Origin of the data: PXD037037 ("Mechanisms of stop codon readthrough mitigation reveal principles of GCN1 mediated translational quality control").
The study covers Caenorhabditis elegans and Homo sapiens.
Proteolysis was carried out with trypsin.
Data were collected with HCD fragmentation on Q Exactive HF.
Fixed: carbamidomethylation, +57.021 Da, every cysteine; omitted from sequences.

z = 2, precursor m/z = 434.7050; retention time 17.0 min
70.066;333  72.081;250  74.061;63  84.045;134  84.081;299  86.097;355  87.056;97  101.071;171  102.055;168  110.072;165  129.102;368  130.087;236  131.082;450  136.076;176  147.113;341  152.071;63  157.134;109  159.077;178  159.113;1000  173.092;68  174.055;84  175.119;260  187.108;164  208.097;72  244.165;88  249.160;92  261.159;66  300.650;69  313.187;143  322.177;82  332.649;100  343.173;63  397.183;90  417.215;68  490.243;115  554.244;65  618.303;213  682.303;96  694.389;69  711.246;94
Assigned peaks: 175.119 is y1, 554.244 is y4, 682.303 is y5, 187.108 is b2, 490.243 is y4-64, 618.303 is y5-64, 332.649 is y5-18^2+, 159.113 is a2, 72.081 is Imm-V, 74.061 is Imm-T, 84.045 is Imm-Q-17, 101.071 is Imm-Q
Putative peptide: SVQM(ox)MTR - favoured; else SVQMM(ox)TR - outside chance
Protein match: ATPase family AAA domain-containing protein 3 (atad-3, Q20748)
Residues: 300-306
Measured neutral mass: 867.395 Da